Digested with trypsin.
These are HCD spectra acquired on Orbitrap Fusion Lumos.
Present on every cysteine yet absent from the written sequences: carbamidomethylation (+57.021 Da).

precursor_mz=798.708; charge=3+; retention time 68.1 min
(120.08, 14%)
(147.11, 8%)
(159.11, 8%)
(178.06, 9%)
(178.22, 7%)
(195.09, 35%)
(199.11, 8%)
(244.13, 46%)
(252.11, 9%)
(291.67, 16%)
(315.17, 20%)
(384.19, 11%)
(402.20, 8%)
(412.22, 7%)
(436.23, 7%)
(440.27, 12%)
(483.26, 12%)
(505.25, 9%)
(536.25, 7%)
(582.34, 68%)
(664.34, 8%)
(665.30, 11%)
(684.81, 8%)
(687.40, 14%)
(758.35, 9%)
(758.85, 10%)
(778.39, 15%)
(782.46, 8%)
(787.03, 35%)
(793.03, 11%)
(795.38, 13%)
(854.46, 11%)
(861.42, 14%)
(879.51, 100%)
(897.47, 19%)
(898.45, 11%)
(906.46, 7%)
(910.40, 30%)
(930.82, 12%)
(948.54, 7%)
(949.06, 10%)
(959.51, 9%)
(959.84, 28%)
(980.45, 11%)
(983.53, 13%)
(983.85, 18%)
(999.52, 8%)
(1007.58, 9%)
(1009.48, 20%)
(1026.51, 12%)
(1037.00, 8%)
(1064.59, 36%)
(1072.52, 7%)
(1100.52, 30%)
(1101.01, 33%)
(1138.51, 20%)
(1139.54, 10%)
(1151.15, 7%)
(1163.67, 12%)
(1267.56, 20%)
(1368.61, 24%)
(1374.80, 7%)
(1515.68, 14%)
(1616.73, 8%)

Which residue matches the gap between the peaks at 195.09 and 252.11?
Taking the difference yields 57.02, in agreement with glycine (G), residue mass 57.02.

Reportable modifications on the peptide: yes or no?
Negative.

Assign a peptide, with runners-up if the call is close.
1. GHGAINDLTFTEEVDMKEMEK, 0.99

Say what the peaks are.
- 120.08: immonium F
- 147.11: y1
- 195.09: b2
- 252.11: b3
- 436.23: b5
- 505.25: y8²⁺
- 536.25: y4
- 664.34: y5
- 665.30: b7
- 684.81: y11²⁺
- 758.35: y12²⁺
- 778.39: b8
- 793.03: precursor-NH3³⁺
- 795.38: y6
- 861.42: b9-H2O
- 910.40: y7
- 1009.48: y8
- 1026.51: b10
- 1100.52: y19²⁺
- 1138.51: y9
- 1267.56: y10
- 1368.61: y11
- 1515.68: y12
- 1616.73: y13

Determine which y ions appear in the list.
y1, y4, y5, y6, y7, y8, y9, y10, y11, y12, y13 and y19.

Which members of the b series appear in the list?
b2, b3, b5, b7, b8 and b10.